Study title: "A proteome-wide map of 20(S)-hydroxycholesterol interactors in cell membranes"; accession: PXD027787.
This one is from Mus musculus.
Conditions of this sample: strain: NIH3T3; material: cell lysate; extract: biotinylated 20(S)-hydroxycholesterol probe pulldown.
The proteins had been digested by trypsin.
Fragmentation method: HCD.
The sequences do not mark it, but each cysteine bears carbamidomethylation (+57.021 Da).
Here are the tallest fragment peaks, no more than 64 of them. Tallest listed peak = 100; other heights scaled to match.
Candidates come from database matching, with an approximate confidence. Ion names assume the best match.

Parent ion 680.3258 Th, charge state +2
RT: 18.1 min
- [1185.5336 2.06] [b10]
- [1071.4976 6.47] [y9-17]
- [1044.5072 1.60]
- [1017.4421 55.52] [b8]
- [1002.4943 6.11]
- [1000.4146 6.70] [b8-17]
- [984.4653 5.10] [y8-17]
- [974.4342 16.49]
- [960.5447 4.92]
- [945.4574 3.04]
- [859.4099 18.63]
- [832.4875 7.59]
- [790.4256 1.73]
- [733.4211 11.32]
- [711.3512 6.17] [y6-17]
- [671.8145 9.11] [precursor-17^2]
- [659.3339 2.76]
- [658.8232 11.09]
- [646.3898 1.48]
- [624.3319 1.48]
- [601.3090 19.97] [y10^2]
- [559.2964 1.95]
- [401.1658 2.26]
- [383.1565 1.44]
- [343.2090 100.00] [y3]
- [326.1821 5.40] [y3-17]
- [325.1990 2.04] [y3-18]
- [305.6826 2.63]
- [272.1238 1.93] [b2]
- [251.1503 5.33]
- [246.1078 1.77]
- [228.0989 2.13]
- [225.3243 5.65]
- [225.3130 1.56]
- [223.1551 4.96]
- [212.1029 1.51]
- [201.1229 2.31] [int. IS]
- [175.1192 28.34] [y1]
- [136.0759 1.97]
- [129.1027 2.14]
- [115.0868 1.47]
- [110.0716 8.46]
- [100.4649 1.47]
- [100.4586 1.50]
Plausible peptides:
#1 [+43.0058]-DISCLNRDPAR [0.40]
Neutral mass: 1358.637 Da